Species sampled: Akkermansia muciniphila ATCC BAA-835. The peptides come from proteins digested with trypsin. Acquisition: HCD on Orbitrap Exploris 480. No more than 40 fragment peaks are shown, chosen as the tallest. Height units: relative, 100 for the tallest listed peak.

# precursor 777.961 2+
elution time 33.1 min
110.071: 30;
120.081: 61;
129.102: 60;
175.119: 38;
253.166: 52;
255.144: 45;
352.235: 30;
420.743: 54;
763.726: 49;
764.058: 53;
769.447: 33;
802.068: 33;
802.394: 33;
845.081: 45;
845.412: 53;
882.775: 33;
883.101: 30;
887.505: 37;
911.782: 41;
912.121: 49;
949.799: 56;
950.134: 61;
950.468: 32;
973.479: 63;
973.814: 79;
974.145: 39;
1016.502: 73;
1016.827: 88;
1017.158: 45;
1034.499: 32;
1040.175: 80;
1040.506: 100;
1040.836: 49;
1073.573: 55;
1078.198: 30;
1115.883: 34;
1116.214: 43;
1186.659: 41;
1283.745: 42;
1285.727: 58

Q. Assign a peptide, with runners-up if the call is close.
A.
1. LRVIGENIQLFPR [99%]

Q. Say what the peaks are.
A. 175.12 -> y1+, 887.51 -> y7+, 1073.57 -> y9+, 1186.66 -> y10+, 1285.73 -> y11+, 1283.75 -> b11+, 255.14 -> y2-NH3+, 253.17 -> b2-NH3+, 352.24 -> b3-NH3+, 769.45 -> parent-NH3++, 120.08 -> imm. F

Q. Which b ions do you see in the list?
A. b11.

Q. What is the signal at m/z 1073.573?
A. The ion at m/z 1073.573 is y9+, corresponding to the last 9 residues (GENIQLFPR), charge 1+.

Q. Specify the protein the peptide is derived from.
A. Single-stranded DNA-binding protein (Amuc_1863, B2UN66), residues 98 to 110.

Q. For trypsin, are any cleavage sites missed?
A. The count is 1, after R2.